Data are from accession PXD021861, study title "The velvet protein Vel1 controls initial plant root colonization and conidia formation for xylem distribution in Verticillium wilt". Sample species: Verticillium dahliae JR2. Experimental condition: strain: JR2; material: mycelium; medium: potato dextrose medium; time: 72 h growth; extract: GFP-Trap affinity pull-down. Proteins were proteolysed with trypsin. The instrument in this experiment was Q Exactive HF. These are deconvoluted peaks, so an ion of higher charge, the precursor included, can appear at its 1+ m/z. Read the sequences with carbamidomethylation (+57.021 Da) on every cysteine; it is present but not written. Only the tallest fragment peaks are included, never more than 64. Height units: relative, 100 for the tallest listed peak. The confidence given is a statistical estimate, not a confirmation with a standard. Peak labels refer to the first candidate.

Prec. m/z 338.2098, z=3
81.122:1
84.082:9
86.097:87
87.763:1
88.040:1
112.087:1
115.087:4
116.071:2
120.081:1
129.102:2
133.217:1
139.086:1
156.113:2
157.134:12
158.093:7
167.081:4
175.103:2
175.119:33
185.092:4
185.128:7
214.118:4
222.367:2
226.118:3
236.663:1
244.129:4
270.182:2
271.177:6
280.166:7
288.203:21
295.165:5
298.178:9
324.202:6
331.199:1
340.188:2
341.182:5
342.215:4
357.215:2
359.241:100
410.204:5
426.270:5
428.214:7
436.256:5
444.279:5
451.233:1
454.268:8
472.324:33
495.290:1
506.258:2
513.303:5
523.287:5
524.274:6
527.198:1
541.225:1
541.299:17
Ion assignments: 175.119 y1 +R | 288.203 y2 +L | 359.241 y3 +A | 472.324 y4 +I | 236.663 y4++ | 244.129 b2 +DK | 341.182 b3 +P | 428.214 b4 +S | 541.299 b5 +L | 158.093 y1-NH3 | 271.177 y2-NH3 | 342.215 y3-NH3 | 226.118 b2-H2O | 410.204 b4-H2O | 523.287 b5-H2O | 524.274 b5-NH3 | 88.040 a1 | 513.303 a5 | 157.134 internal-IA-CO | 167.081 internal-PS-H2O | 185.092 internal-PS | 185.128 internal-IA | 280.166 internal-PSL-H2O | 298.178 internal-PSL | 426.270 internal-KPSL | 84.082 K-NH3 immonium | 86.097 L/I immonium | 112.087 R-NH3 immonium
Rank 1: DKPSLIALR [0.99]
Mods: none; Elemental formula: C45H81N13O13; Monoisotopic mass: 1011.6077 Da; Precursor mass error: -0.1 ppm; Intensity explained: 87%; From protein: Transketolase (BJF96_g2608, A0A2J8FS45); Protein positions: 240-248; Species: Verticillium dahliae